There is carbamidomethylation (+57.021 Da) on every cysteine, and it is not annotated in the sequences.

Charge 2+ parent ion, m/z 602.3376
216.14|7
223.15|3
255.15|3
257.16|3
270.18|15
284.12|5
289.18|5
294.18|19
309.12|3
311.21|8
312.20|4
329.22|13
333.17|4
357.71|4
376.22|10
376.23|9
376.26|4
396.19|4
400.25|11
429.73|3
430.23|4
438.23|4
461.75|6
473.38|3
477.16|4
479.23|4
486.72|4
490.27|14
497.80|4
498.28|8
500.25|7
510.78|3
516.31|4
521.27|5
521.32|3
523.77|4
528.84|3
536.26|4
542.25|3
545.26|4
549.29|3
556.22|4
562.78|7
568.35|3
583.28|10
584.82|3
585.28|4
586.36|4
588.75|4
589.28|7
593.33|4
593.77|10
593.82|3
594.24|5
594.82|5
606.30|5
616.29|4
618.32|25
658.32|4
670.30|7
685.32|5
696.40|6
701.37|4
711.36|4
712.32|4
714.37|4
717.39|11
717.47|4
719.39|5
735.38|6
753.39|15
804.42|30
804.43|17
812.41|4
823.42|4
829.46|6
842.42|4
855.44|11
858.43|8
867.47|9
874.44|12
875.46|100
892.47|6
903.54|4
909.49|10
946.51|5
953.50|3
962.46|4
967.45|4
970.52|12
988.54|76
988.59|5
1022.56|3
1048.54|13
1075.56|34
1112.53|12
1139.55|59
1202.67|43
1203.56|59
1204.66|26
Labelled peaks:
mz,ion
376.22,y3 +TQK
490.27,y4 +N
618.32,y5 +Q
717.39,y6 +V
804.42,y7 +S
875.46,y8 +A
438.23,y8++
988.54,y9 +I
329.22,b3 +SKI
400.25,b4 +A
586.36,b6 +SV
357.71,b7++ +Q
858.43,y8-NH3
429.73,y8-NH3++
970.52,y9-H2O
311.21,b3-H2O
568.35,b6-H2O
696.40,b7-H2O
593.33,p-H2O++
593.82,p-NH3++
Shortlist:
* SKIASVQNTQK, 0.99
Calculated monoisotopic mass: 1202.6619 Da; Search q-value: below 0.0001; Organism: Escherichia coli; Precursor neutral mass: 1202.661 Da

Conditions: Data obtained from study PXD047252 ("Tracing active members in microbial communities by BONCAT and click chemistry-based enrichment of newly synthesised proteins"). Species in the dataset: Saccharomyces cerevisiae and Escherichia coli str. K-12 substr. W3110. Sample details: extract: newly synthesised protein eluate (amino acid-blocked streptavidin beads). The peptides result from digestion with trypsin. The measurements were made on Bruker Daltonics timsTOF series.